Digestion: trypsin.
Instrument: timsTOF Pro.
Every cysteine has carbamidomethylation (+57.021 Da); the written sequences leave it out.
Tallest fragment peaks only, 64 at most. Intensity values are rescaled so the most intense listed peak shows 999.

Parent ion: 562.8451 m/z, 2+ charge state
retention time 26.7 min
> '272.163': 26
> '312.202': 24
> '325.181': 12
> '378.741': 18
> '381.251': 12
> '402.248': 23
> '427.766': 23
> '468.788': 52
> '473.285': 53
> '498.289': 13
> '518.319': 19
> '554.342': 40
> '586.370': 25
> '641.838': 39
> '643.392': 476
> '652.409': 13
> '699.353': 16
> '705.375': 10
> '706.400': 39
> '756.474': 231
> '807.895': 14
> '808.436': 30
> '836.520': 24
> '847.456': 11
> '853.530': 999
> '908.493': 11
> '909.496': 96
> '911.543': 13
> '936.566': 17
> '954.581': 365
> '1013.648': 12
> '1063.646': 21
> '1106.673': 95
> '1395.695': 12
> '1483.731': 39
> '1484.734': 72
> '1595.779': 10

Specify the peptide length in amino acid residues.
Number of residues: 11.

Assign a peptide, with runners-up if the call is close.
AVTPLGLAVQR - near certain

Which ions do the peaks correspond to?
m/z 853.530: y8
m/z 643.392: y6
m/z 954.581: y9
m/z 756.474: y7
m/z 473.285: y4
m/z 468.788: y9-H2O++
m/z 272.163: b3
m/z 586.370: y5
m/z 402.248: y3
m/z 518.319: y10-H2O++
m/z 378.741: y7++
m/z 936.566: y9-H2O
m/z 652.409: b7
m/z 381.251: int. PLGL

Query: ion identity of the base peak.
At m/z 853.530 the ion is y8, which denotes the last 8 residues (PLGLAVQR), charge 1+.

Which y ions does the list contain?
y3, y4, y5, y6, y7, y8 and y9.

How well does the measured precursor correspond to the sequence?
The mass error is +3.8 ppm, as the calculated m/z is 562.8429.

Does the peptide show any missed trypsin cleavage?
Missed cleavages: none.